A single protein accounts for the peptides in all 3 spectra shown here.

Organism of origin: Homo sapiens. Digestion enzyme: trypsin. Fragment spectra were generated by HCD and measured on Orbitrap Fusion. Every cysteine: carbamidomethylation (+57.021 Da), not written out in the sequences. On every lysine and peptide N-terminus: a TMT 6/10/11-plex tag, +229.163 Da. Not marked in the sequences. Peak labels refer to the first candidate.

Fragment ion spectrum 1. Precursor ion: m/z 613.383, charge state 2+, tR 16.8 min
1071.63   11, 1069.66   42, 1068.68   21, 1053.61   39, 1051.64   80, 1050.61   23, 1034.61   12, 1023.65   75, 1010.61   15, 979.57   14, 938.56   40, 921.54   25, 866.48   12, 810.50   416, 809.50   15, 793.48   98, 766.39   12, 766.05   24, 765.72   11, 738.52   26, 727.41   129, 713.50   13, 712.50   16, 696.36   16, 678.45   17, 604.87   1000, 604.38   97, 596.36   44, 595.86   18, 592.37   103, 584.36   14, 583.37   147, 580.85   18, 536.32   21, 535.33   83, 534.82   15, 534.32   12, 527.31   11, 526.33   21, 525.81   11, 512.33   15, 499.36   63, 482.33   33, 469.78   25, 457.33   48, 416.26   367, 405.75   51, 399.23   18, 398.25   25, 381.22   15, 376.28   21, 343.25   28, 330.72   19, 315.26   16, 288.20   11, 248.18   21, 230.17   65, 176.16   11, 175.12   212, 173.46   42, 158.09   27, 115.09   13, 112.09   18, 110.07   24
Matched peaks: 112.09 (R-NH3 immonium), 158.09 (y1-NH3), 175.12 (y1), 230.17 (tag ion), 288.20 (y2), 315.26 (a1), 343.25 (b1), 398.25 (y3-H2O), 399.23 (y3-NH3), 405.75 (b5++), 416.26 (y3), 469.78 (b6++), 482.33 (b2-NH3), 499.36 (b2), 526.33 (b7++), 604.38 (p-H2O++), 604.87 (p-NH3++), 678.45 (b4-NH3), 727.41 (y6), 793.48 (b5-NH3), 810.50 (b5), 866.48 (y7-NH3), 921.54 (b6-NH3), 938.56 (b6), 1023.65 (a7), 1034.61 (b7-NH3), 1051.64 (b7)
Best hit: LRPVDQLR [99%]

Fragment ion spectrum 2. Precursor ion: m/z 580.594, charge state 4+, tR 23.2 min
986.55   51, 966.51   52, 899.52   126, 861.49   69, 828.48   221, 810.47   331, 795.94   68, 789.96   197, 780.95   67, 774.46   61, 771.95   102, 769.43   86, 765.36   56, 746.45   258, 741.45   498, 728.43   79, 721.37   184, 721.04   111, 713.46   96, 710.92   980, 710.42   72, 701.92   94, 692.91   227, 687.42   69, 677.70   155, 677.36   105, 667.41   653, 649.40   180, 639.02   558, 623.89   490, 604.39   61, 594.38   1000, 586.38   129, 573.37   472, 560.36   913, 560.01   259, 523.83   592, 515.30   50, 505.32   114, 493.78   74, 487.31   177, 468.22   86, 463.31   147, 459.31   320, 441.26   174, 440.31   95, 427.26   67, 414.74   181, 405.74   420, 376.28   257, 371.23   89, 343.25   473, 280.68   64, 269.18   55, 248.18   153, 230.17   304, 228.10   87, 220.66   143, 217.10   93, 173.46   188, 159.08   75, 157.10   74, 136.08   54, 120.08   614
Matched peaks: 120.08 (F immonium), 159.08 (int(SA)), 230.17 (tag ion), 280.68 (y3++), 343.25 (b1), 376.28 (y1), 440.31 (b2), 459.31 (y4++), 463.31 (y2), 487.31 (int(EK)), 523.83 (y5++), 560.36 (y3), 573.37 (y6++), 586.38 (int(VEK)), 594.38 (b4), 623.89 (y7++), 667.41 (y8++), 687.42 (int(TVEK)), 701.92 (y9-H2O++), 710.92 (y9++), 713.46 (a5), 741.45 (b5), 746.45 (y10++), 780.95 (y11-H2O++), 789.96 (y11++), 810.47 (b6-H2O), 828.48 (b6), 899.52 (b7), 986.55 (b8)
Best hit: LPPGFSASSTVEKPSK [99%]

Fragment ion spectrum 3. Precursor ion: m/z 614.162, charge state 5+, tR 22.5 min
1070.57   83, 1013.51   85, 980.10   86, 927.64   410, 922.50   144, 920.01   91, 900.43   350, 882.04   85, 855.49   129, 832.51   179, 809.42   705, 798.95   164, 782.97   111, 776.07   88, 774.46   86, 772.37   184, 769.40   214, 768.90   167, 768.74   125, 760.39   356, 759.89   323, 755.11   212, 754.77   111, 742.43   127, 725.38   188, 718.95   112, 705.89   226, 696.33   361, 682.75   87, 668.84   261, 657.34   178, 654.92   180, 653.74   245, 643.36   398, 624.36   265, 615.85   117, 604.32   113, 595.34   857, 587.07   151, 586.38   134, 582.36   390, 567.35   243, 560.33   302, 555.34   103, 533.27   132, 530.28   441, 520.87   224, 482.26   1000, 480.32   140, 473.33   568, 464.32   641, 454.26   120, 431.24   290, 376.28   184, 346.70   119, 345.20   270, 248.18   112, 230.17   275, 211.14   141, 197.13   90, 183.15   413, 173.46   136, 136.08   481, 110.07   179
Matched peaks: 110.07 (H immonium), 230.17 (tag ion), 345.20 (b1), 346.70 (b4++), 376.28 (y1), 454.26 (a2), 464.32 (y4++), 482.26 (b2), 520.87 (y5++), 555.34 (y10+++), 567.35 (a3), 586.38 (y6++), 595.34 (b3), 653.74 (y13+++), 654.92 (y7++), 682.75 (y14+++), 718.95 (y8++), 754.77 (y16+++), 755.11 (y16+++ isotope), 774.46 (y9-NH3++), 782.97 (y9++), 832.51 (y10++), 882.04 (y11++), 927.64 (y4), 980.10 (y13++), 1070.57 (b17++)
Best hit: DHIPITDSPVVVQQHMLPPKK [98%]

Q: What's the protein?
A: Nuclear pore complex protein Nup155 (NUP155, O75694).

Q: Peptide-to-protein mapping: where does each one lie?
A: LPPGFSASSTVEKPSK (392-407), DHIPITDSPVVVQQHMLPPKK (479-499), LRPVDQLR (514-521).

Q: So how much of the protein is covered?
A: The peptides cover 45 of the 1391 residues, i.e. 3%.